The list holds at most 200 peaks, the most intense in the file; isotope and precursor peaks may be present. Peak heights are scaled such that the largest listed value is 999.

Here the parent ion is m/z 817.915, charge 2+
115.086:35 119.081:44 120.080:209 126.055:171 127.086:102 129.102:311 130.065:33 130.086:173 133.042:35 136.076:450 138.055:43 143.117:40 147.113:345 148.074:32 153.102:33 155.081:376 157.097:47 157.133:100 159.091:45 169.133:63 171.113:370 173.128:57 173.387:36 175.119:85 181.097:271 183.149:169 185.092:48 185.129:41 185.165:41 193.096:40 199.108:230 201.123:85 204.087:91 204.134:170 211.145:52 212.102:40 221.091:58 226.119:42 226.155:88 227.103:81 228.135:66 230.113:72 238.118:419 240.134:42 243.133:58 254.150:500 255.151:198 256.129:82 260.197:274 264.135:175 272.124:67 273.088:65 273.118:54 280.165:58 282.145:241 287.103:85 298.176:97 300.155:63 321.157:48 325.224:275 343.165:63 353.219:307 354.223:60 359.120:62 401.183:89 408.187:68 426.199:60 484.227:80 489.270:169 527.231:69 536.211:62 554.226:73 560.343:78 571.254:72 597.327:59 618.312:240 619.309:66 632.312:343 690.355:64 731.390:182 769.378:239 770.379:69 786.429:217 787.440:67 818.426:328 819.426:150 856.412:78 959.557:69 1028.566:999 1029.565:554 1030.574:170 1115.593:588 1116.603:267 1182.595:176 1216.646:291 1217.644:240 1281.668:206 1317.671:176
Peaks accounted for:
m/z 129.102: y1-H2O
m/z 130.086: y1-NH3
m/z 136.076: immonium Y
m/z 147.113: y1
m/z 193.096: a2
m/z 221.091: b2
m/z 238.118: int(GPT-H2O)
m/z 256.129: int(GPT)
m/z 260.197: y2
m/z 280.165: int(SPL-H2O)
m/z 282.145: int(PTT-H2O)
m/z 298.176: int(SPL)
m/z 300.155: int(PTT)
m/z 359.120: int(END)
m/z 401.183: b4-H2O
m/z 489.270: y4
m/z 597.327: int(PTTSPL)
m/z 618.312: y5
m/z 619.309: y5 M+1
m/z 731.390: y6
m/z 1028.566: y9
m/z 1029.565: y9 M+1
m/z 1030.574: y9 M+2
m/z 1115.593: y10
m/z 1116.603: y10 M+1
m/z 1216.646: y11
m/z 1217.644: y11 M+1
m/z 1317.671: y12
Peptide: YGPTTSPLSIENDIK
Chance of being right: 99%
Competing matches: none in contention
Modified residues: none
Matched intensity: 45%
Bonds covered: 10 of 14
Observed mass: 1633.815 Da

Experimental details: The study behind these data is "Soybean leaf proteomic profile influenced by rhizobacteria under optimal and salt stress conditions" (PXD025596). Sample source (organism): Glycine max. Sample details: material: leaf; setting: growth chamber, vermiculite; time: 28 days after planting. Cleaved with trypsin. Measured on Q Exactive HF.